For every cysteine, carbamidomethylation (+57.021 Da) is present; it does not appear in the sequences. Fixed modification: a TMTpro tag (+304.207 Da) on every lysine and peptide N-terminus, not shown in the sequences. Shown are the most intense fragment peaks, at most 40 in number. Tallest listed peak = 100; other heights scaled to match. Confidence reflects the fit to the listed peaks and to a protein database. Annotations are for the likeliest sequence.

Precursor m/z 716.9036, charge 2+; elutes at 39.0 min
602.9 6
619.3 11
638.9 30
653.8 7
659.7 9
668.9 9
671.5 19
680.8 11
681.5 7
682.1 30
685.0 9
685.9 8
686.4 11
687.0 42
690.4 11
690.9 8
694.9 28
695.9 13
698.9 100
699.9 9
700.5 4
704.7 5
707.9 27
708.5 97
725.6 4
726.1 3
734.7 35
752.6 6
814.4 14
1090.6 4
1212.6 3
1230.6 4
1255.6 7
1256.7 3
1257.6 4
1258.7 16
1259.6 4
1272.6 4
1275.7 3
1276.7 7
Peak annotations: y7 at 814.4 | b3 +TGR at 619.3 | b7 at 1090.6 | b9 +PA at 1258.7 | a9 at 1230.6 | precursor-H2O++ at 707.9 | b9 iso1 at 1259.6
Peptide call: TGRPTCLPAR (0.90)
PTMs: only the fixed ones
Elemental formula: C54[13C]7H106N18[15N]2O17S
Precursor mass error: -1.0 ppm
Bond coverage: 3 of 9
Protein's organism: Streptomyces formicae
Measured neutral mass: 1431.793 Da
Stretches of unproven order: T1-R3, P4-L7, P8-A9

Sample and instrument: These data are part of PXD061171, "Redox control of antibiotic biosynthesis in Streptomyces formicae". Sampled organism(s): Streptomyces formicae. Experimental condition: material: whole-cell biomass; medium: SFM agar; time: 5 days growth. Proteins were cut into peptides with trypsin. Fragment spectra were generated by CID and measured on Orbitrap Eclipse. Fragment m/z values are accurate only to about 0.5.